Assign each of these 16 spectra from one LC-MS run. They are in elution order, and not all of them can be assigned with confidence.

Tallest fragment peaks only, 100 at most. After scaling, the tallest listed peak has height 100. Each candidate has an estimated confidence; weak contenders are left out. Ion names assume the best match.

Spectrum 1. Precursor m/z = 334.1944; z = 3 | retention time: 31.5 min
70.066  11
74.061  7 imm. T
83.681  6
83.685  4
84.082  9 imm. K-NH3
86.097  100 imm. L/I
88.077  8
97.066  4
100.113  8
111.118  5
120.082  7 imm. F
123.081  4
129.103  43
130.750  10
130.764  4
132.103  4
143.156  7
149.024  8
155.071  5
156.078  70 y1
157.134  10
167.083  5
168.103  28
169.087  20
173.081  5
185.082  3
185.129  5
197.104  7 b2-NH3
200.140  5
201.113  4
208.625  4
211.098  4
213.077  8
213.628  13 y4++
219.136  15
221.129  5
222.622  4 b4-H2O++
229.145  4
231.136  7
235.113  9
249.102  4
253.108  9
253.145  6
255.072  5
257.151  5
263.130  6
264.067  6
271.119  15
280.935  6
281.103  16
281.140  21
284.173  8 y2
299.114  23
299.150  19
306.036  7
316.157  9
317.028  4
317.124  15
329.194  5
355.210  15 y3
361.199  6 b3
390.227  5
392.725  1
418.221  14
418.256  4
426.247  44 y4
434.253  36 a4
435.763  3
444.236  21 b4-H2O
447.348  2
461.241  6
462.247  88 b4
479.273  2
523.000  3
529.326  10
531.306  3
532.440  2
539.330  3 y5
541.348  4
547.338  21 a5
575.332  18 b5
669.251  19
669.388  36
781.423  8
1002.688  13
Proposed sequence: GRFTIAAKH
Confidence in the match: 0.99
Not ruled out: -
Modified residues: none
Precursor mass error: -0.0 ppm

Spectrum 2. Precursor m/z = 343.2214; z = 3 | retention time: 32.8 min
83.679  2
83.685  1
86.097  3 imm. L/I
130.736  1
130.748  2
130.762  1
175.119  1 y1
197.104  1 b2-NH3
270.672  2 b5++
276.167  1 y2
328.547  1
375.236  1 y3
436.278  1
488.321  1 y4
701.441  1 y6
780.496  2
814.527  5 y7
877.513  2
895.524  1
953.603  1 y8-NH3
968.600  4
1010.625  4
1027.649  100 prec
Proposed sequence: GRIGRLVTR
Confidence in the match: 0.90
Not ruled out: -
Modified residues: none
Precursor mass error: +1.3 ppm

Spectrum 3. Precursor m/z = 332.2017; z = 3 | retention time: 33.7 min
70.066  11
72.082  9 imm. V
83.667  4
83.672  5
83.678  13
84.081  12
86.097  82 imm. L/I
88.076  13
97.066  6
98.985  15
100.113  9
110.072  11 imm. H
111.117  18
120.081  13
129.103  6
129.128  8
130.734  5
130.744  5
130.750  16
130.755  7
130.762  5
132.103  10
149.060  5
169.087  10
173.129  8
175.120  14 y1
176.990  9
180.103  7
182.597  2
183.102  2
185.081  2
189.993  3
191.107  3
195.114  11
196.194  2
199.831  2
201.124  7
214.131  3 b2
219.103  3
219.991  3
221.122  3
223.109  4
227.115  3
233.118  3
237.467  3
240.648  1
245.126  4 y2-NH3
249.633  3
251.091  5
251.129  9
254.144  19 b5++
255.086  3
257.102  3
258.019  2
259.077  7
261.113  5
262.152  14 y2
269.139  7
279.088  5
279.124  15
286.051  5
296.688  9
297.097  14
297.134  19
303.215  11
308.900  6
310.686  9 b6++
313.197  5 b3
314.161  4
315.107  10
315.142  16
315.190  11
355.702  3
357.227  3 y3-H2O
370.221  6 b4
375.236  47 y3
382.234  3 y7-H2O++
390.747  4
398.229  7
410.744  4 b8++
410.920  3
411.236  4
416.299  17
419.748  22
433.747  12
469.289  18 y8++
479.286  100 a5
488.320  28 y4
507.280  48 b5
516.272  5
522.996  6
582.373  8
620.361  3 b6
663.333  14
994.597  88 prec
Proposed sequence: GRVGHLLSR
Confidence in the match: 0.99
Not ruled out: -
Modified residues: none
Precursor mass error: +0.1 ppm

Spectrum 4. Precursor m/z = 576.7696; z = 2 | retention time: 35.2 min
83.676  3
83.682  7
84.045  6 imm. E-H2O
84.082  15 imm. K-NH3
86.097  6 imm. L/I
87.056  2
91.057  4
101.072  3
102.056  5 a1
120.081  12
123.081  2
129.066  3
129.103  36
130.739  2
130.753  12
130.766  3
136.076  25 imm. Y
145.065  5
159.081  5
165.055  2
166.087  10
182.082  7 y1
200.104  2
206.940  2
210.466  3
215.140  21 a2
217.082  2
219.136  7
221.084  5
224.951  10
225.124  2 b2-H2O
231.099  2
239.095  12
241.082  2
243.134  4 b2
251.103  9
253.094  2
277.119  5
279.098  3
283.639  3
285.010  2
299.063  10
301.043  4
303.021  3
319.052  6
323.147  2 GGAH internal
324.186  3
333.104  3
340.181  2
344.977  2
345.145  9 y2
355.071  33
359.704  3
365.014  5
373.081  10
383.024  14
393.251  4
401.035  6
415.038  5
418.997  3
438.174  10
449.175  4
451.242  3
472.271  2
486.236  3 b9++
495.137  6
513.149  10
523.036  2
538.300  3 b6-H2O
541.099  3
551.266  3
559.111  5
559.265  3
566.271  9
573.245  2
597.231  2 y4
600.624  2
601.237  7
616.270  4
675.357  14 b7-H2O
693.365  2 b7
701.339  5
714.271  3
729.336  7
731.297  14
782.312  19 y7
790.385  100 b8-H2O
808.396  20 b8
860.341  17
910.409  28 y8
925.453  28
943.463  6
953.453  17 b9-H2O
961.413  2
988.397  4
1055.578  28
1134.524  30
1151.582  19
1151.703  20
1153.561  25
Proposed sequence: EIKGGAHDYY
Confidence in the match: 0.99
Not ruled out: -
Modified residues: none
Precursor mass error: -0.1 ppm

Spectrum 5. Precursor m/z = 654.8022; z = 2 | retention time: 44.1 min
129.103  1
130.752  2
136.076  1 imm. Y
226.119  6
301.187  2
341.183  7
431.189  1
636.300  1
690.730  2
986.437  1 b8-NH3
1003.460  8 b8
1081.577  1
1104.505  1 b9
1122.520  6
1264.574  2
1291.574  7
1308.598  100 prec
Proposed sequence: REYPERGDTW
Confidence in the match: 0.60
Not ruled out: something unlisted 0.40

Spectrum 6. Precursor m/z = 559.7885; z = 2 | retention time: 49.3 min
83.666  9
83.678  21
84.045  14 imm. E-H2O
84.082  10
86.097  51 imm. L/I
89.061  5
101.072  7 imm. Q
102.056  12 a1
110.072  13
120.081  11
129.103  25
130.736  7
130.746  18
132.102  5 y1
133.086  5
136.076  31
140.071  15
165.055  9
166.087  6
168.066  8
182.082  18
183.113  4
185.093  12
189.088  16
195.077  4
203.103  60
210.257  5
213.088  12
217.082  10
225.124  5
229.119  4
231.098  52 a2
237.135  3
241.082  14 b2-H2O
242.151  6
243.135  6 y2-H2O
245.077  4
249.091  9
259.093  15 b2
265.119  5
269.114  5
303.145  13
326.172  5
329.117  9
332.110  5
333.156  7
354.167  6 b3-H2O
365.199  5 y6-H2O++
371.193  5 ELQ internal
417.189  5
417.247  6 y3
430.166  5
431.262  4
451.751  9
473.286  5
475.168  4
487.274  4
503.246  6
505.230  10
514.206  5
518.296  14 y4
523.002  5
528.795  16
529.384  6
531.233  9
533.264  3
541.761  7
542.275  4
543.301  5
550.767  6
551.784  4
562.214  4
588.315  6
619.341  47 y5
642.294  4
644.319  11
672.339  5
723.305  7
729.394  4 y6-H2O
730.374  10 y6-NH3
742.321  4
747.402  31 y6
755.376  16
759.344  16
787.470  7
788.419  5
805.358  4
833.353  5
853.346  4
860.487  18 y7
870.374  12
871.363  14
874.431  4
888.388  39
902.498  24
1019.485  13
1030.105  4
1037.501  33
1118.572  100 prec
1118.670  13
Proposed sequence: EELQTTREL
Confidence in the match: 0.99
Not ruled out: -
Modified residues: none
Precursor mass error: +0.8 ppm

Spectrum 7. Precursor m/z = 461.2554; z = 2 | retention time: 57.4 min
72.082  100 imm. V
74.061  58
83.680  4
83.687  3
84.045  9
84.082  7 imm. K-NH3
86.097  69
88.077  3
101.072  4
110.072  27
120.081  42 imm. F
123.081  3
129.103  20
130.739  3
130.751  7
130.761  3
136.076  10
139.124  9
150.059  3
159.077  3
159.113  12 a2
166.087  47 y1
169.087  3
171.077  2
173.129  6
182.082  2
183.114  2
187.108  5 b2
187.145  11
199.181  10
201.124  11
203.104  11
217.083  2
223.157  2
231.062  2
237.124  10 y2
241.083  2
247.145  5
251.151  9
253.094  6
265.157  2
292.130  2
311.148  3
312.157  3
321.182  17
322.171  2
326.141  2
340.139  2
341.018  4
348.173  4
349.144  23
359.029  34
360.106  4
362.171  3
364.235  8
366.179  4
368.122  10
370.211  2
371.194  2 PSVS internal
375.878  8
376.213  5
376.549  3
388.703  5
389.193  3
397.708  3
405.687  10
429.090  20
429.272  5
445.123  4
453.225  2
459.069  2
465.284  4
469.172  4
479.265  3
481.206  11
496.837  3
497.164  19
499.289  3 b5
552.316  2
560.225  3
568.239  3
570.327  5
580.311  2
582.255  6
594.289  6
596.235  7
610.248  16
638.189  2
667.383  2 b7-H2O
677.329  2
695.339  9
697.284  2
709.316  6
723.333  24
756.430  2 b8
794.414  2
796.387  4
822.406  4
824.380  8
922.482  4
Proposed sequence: SVKPSVSAF
Confidence in the match: 0.90
Not ruled out: -
Modified residues: none
Precursor mass error: -0.5 ppm

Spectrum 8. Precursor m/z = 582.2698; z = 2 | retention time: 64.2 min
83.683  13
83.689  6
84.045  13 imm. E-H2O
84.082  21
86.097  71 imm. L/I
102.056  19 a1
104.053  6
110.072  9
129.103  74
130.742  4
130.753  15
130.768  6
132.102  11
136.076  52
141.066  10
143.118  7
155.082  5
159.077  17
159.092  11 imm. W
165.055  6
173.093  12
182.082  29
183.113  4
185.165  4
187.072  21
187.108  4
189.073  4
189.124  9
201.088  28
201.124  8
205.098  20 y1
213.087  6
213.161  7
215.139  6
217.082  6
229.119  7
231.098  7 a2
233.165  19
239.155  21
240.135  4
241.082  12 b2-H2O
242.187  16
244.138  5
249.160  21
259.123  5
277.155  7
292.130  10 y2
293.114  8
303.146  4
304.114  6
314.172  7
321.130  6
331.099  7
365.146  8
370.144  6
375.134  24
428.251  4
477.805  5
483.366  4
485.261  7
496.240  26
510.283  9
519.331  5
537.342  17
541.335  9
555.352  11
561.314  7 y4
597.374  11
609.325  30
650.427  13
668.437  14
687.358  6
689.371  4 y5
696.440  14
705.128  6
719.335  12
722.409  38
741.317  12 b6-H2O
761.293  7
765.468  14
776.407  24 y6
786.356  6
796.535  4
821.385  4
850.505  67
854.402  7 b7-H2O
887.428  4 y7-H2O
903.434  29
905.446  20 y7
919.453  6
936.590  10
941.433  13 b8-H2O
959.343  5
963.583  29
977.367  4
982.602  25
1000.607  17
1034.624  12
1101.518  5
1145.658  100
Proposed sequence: EEESQRLSW
Confidence in the match: 0.99
Not ruled out: -
Modified residues: none
Precursor mass error: -0.4 ppm
Likely interfering peptide: EAIKILKGEY, 2+, precursor 582.34. Ions: y1 182.08, b2 201.09, b3 314.17, y4 496.24, b5 555.35, y5 609.33, b6 668.44, y6 722.41, b7 796.54, y7 850.51, y8 963.58, y9 1034.62

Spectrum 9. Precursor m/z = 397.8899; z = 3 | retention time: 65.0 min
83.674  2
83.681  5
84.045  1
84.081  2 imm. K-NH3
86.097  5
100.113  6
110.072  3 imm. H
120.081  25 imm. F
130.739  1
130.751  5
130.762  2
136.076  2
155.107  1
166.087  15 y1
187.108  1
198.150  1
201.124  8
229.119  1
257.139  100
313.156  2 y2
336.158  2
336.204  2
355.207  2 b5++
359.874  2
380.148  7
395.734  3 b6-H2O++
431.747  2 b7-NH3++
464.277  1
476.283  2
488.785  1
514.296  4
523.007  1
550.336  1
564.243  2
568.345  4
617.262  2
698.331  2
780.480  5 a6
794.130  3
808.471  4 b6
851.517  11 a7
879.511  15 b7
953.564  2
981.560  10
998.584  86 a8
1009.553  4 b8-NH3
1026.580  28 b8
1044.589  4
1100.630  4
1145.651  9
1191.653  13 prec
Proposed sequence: RRHMKVAFF
Confidence in the match: 0.99
Not ruled out: -
Modified residues: none
Precursor mass error: -1.4 ppm

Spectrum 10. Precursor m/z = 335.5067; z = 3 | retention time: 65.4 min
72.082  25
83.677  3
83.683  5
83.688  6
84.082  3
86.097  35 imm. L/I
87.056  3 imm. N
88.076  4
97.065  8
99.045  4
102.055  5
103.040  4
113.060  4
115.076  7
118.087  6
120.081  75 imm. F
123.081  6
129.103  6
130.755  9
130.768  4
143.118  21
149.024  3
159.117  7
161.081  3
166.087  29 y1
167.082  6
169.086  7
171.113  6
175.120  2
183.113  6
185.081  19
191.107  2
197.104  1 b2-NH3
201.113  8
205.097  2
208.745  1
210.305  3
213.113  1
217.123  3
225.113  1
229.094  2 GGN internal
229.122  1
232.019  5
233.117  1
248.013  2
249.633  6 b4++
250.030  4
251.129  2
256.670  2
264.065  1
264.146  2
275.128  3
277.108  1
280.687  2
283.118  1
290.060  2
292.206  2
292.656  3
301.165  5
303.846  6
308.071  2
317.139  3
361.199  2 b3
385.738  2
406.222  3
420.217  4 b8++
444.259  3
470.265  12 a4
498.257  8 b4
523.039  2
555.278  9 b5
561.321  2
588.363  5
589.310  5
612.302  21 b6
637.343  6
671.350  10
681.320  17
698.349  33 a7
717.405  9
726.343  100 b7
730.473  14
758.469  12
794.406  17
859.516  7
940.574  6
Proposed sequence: GRFHGGNLF
Confidence in the match: 0.99
Not ruled out: -
Modified residues: none
Precursor mass error: -0.5 ppm

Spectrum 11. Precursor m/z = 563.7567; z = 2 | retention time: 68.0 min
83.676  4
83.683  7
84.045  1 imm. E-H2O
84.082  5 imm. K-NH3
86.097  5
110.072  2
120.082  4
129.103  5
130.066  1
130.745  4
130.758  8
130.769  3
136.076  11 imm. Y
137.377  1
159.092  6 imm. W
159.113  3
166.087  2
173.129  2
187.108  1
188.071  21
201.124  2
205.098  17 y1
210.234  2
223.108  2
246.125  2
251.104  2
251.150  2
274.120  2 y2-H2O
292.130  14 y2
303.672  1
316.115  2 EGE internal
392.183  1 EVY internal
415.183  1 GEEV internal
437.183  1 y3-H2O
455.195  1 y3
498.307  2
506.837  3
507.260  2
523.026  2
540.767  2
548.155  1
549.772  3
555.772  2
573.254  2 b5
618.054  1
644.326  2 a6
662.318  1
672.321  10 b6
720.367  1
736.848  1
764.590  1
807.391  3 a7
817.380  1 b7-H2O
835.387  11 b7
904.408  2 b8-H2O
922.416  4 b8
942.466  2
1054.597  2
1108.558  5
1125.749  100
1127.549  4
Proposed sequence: KEGEEVYSW
Confidence in the match: 0.99
Not ruled out: -
Modified residues: none
Precursor mass error: +0.9 ppm

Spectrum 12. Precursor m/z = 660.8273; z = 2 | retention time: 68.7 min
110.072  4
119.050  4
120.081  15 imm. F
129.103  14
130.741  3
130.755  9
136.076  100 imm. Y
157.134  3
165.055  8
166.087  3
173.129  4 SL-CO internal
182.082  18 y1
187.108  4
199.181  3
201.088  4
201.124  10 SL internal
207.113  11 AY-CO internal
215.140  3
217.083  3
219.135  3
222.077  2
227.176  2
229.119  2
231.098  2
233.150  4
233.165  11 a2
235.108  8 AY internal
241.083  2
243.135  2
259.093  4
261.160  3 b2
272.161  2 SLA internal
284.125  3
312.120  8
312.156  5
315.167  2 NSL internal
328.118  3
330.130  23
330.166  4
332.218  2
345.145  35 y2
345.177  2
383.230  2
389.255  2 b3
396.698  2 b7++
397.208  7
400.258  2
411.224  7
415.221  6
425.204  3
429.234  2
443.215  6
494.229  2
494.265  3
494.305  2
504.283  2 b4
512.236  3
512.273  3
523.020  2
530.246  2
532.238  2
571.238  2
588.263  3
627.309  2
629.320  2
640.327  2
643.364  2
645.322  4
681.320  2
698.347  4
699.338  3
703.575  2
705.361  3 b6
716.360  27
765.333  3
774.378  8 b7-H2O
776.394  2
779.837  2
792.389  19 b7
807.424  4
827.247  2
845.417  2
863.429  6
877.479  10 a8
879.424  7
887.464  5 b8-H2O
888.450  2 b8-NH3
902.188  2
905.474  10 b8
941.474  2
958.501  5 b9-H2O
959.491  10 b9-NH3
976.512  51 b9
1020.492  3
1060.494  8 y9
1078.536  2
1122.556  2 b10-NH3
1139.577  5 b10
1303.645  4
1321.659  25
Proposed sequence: FIKDSNSLAYY
Confidence in the match: 0.99
Not ruled out: -
Modified residues: none
Precursor mass error: +0.2 ppm

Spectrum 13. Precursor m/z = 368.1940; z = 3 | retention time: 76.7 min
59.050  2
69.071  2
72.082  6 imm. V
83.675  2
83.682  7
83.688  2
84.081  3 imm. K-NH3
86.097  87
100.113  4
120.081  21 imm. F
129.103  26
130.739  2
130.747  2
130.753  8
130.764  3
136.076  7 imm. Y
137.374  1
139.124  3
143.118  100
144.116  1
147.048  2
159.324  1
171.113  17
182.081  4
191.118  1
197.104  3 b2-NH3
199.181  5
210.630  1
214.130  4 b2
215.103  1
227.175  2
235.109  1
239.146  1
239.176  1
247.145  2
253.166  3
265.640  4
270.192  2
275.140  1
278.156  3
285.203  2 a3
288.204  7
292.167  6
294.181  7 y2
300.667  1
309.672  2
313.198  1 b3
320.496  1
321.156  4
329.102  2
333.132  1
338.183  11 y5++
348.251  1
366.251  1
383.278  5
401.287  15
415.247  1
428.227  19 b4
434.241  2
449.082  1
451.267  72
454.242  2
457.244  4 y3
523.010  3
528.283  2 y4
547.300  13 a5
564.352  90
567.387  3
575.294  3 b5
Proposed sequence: GRVDFAYKF
Confidence in the match: 0.90
Not ruled out: -
Modified residues: none
Precursor mass error: -0.5 ppm

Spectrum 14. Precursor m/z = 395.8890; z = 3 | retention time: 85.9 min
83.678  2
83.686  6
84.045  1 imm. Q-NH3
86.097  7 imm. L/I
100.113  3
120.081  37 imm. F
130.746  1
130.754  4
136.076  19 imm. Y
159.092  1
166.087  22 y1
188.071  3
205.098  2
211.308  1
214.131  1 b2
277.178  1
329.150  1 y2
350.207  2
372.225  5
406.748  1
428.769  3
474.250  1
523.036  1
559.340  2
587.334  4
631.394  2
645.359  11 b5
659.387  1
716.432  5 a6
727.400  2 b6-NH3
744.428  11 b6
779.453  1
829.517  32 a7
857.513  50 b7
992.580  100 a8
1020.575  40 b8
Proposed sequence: GRFQRVLYF
Confidence in the match: 0.99
Not ruled out: -
Modified residues: none
Precursor mass error: -0.2 ppm

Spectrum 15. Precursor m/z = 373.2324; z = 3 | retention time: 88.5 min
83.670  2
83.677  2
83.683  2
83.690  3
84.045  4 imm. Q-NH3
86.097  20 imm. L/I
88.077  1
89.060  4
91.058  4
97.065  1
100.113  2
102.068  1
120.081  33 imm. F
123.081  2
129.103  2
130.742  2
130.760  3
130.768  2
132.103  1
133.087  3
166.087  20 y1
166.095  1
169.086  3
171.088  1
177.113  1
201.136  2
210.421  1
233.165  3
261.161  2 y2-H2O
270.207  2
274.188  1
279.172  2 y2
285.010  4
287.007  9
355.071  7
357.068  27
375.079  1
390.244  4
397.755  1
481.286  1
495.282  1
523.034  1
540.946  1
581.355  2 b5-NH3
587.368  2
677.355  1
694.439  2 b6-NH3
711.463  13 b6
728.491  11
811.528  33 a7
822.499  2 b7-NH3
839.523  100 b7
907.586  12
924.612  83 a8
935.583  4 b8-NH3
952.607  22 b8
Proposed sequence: VRSRVLQLF
Confidence in the match: 0.90
Not ruled out: -
Modified residues: none
Precursor mass error: -1.2 ppm

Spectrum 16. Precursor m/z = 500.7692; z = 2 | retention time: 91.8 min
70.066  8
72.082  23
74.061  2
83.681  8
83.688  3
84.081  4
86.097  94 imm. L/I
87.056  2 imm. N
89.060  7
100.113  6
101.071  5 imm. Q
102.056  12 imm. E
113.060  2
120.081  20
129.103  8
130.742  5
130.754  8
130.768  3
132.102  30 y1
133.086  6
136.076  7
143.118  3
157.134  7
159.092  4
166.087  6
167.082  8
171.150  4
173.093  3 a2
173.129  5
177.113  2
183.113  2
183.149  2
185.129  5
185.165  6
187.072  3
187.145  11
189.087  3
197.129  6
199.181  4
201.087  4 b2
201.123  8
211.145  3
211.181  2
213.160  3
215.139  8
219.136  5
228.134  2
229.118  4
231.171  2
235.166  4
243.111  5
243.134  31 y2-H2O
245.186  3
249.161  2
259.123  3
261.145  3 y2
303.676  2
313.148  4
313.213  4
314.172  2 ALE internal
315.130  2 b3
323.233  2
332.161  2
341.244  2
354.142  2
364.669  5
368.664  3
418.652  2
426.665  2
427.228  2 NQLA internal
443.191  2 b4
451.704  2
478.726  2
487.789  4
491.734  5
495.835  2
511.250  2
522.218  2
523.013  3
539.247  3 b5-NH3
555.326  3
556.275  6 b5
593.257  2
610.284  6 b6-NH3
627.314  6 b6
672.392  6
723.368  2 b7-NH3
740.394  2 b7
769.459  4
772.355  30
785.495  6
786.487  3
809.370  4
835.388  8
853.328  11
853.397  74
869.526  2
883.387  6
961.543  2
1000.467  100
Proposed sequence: AENQLALEL
Confidence in the match: 0.99
Not ruled out: -
Modified residues: none
Precursor mass error: +0.2 ppm

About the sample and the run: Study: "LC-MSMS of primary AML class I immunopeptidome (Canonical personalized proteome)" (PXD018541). The specimen is from Homo sapiens. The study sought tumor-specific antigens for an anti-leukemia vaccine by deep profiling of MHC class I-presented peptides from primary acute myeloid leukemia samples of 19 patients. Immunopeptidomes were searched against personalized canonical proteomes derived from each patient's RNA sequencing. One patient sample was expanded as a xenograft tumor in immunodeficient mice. The sample: material: xenograft tumor from NSG mouse; clinical group: acute myeloid leukemia; extract: MHC class I peptides. Digestion: none; peptides measured without protease treatment. Instrument for these spectra: Q Exactive HF.